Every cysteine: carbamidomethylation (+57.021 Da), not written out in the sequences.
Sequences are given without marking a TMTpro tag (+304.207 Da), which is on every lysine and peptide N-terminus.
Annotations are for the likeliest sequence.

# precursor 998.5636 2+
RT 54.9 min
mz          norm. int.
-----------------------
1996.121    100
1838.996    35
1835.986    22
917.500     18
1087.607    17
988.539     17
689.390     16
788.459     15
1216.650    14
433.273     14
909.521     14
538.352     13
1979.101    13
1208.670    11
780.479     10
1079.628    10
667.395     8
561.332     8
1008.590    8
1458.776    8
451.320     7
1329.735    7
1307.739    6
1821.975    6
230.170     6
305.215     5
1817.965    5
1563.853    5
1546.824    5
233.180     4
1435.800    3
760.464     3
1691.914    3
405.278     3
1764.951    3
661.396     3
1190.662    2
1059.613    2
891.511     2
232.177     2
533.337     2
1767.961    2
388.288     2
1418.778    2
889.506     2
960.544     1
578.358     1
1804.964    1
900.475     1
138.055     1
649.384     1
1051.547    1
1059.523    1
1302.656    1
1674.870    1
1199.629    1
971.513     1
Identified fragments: 305.215 (cleaved tag), 405.278 (a1), 433.273 (b1), 451.320 (y1), 533.337 (a2), 538.352 (y2), 561.332 (b2), 649.384 (y3-H2O), 661.396 (a3), 667.395 (y3), 689.390 (b3), 760.464 (a4), 780.479 (y4), 788.459 (b4), 889.506 (a5), 891.511 (y5-H2O), 900.475 (b5-NH3), 909.521 (y5), 917.500 (b5), 960.544 (a6), 971.513 (b6-NH3), 988.539 (b6), 1008.590 (y6), 1059.613 (a7), 1079.628 (y7), 1087.607 (b7), 1190.662 (y8-H2O), 1199.629 (b8-NH3), 1208.670 (y8), 1216.650 (b8), 1307.739 (y9), 1329.735 (b9), 1418.778 (y10-NH3), 1435.800 (y10), 1458.776 (b10), 1546.824 (y11-NH3), 1563.853 (y11), 1996.121 (p)
Peptide call: QQQVEAVELESK (almost certain)
Molecular formula: C74[13C]14H148N18[15N]4O29; Precursor mass error: -0.4 ppm; Bonds covered: 11 of 11; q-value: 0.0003; Protein's organism: Rattus norvegicus

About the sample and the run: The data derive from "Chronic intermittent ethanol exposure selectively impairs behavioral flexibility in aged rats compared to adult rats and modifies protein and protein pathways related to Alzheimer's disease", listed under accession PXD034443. Sample origin: Rattus norvegicus. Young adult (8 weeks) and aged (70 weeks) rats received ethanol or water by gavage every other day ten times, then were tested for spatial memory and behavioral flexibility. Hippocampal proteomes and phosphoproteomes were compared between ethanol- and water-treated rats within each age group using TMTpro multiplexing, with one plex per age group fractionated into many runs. Experimental condition: material: hippocampus; time: aged (70 weeks old at start); tmt mix: ethanol gavage and water gavage rats; fraction: 15. Protein cleavage by trypsin. Recorded on Q Exactive HF.